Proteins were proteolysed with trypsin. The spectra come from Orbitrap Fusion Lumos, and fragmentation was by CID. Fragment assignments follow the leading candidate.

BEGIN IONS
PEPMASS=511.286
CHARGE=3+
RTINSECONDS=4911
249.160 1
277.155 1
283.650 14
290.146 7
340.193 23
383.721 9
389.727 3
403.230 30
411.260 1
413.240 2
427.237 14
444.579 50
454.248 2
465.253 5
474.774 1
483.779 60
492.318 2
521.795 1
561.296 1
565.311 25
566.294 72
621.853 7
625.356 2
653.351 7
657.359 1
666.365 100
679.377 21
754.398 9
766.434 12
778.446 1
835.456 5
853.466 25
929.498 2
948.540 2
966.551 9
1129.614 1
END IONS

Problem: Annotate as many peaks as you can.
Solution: y2 +DR at 290.15, y3 +I at 403.23, y4 +Y at 566.29, y4^2 at 283.65, y5 +L at 679.38, y5^2 at 340.19, y6 +V at 778.45, y6^2 at 389.73, y7^2 +E at 454.25, y9^2 +VD at 561.30, y11^2 +PI at 666.37, y11^3 at 444.58, b4 at 411.26, b6 +VD at 625.36, b7 +E at 754.40, b8 +V at 853.47, b9 +L at 966.55, b10 +Y at 1129.61, y11-18^2 at 657.36, b5-18 at 492.32, b8-18 at 835.46, b9-18 at 948.54, internal LY-28 at 249.16, internal LY at 277.16, internal PIVDEV at 653.35

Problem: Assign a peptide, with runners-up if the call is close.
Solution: SLPIVDEVLYIDR 99%